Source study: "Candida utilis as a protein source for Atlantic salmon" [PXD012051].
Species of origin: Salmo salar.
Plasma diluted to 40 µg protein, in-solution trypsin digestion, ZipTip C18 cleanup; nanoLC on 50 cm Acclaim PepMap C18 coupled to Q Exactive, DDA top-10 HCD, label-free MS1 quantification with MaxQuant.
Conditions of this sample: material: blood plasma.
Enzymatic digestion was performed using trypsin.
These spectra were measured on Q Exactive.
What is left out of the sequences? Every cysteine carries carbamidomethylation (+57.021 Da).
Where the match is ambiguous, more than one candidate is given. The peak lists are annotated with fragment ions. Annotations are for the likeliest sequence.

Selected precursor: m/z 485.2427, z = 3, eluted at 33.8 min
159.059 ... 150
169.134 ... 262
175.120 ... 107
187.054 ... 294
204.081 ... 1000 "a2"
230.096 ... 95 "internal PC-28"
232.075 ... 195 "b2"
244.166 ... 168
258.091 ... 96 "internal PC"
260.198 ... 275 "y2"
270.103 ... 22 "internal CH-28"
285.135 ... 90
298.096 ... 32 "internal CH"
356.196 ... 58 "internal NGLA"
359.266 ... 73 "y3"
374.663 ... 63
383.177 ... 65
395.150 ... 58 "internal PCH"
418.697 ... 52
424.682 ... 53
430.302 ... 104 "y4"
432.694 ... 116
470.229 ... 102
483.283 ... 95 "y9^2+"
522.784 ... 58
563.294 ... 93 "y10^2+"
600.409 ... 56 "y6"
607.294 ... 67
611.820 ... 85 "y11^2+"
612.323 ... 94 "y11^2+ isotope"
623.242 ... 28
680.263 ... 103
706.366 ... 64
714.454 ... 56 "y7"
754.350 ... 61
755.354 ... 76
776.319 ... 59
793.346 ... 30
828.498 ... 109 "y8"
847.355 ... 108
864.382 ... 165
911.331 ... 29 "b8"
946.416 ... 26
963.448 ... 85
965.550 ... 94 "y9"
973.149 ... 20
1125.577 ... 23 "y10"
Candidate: CAPCHNNGLAVLK (highly likely)
Modified residues: only the fixed ones
Elemental formula: C60H100N20O18S2
Precursor error: +6.7 ppm
Matched intensity: 53%
Bonds covered: 10 of 12
Measured neutral mass: 1452.706 Da
Residues whose order the peaks leave open: C1-A2, L12-K13